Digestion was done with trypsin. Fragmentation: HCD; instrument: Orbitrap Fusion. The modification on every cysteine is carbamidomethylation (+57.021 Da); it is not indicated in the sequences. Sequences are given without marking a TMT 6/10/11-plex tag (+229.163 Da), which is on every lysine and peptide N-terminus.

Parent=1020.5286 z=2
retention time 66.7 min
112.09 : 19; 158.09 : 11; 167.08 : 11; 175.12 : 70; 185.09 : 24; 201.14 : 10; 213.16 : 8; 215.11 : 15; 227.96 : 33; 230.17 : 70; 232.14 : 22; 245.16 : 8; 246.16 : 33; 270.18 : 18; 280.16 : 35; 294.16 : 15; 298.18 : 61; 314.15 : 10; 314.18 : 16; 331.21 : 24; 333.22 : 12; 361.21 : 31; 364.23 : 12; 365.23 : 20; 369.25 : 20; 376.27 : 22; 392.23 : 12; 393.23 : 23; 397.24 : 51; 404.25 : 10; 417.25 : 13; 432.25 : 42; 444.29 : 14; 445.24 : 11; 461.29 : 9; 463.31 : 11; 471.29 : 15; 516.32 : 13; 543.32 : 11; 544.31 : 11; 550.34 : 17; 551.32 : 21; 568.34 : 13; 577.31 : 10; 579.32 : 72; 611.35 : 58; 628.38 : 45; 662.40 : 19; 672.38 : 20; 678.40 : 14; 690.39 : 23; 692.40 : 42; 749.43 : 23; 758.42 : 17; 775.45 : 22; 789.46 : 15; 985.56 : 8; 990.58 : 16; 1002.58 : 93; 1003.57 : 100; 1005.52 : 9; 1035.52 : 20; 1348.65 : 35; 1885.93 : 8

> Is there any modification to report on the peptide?
Nope.

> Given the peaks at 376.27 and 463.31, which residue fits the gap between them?
The peaks are 87.04 apart, matching serine (S) with residue mass 87.03.

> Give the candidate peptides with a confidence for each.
{"MAFLPTDGNDAQSSK": 0.99}

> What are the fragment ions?
376.27 (y1) | 463.31 (y2) | 550.34 (y3) | 678.40 (y4) | 749.43 (y5) | 1035.52 (y8) | 1348.65 (y11) | 361.21 (b1) | 432.25 (b2) | 579.32 (b3) | 692.40 (b4) | 1005.52 (b7) | 333.22 (a1) | 404.25 (a2) | 551.32 (a3) | 230.17 (intact tag)

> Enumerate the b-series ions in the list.
b1, b2, b3, b4 and b7.

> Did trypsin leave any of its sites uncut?
Missed cleavages: none.